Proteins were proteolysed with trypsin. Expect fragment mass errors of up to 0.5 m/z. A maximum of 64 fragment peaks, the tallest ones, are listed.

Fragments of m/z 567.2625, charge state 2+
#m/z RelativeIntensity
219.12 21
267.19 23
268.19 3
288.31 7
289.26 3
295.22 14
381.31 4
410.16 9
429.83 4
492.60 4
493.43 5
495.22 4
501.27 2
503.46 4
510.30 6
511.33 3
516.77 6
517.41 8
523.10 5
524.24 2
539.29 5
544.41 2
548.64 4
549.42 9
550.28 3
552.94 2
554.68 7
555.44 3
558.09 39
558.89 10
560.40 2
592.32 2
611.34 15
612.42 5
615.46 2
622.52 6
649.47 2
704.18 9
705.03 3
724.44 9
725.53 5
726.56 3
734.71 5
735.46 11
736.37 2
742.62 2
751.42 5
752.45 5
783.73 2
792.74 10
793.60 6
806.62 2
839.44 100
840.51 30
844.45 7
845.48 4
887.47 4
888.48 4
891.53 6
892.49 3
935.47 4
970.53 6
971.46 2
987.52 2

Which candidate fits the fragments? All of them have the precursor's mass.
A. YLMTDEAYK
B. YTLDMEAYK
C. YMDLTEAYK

YMDLTEAYK, labeled C. Match counts for b and y ions: 5 for A, 5 for B and 10 for C.

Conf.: near certain, 99%
Peaks accounted for: 381.31 = y3 +AYK | 510.30 = y4 +E | 611.34 = y5 +T | 724.44 = y6 +L | 839.44 = y7 +D | 970.53 = y8 +M | 295.22 = b2 +YM | 410.16 = b3 +D | 987.52 = b8 | 735.46 = b6-H2O | 267.19 = a2 | 495.22 = a4 | 558.09 = parent-H2O++ | 612.42 = y5 isotope | 725.53 = y6 isotope | 736.37 = b6-H2O isotope | 840.51 = y7 isotope | 971.46 = y8 isotope